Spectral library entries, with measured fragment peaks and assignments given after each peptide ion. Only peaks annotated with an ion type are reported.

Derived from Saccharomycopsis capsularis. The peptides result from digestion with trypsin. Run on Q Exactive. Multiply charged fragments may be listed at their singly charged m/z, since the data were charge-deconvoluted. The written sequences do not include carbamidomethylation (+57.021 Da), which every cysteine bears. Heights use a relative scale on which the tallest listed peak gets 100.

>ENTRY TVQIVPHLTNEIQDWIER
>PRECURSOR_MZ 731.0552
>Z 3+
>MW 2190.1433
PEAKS
(101.07 23) = immonium Q
(110.07 11) = immonium H
(159.09 4) = immonium W
(169.13 2) = internal VP-CO
(173.13 100) = a2
(175.12 12) = y1
(183.11 3) = b2-H2O
(197.13 6) = internal VP
(200.14 4) = internal VQ-CO
(201.12 24) = b2
(207.12 6) = internal PH-CO
(214.15 9) = internal QI-CO
(216.10 2) = internal TN
(223.15 4) = internal HL-CO
(228.13 6) = internal VQ
(235.12 29) = internal PH
(242.15 8) = internal QI
(251.15 5) = internal HL
(304.16 3) = y2
(311.17 3) = b3-H2O
(329.18 10) = b3
(341.22 3) = internal VQI
(348.20 2) = internal PHL
(417.24 4) = y3
(603.32 21) = y4
(692.33 3) = internal PHLTNE
(718.35 14) = y5
(829.38 3) = y6-NH3
(846.40 16) = y6
(875.44 3) = y14++
(959.48 6) = y7
(1202.57 4) = y9
(1303.62 15) = y10
(1416.70 9) = y11
(1553.75 8) = y12
(1632.79 11) = y13-H2O
(1650.81 34) = y13
(1974.00 18) = y16-NH3
Estimated confidence: 0.99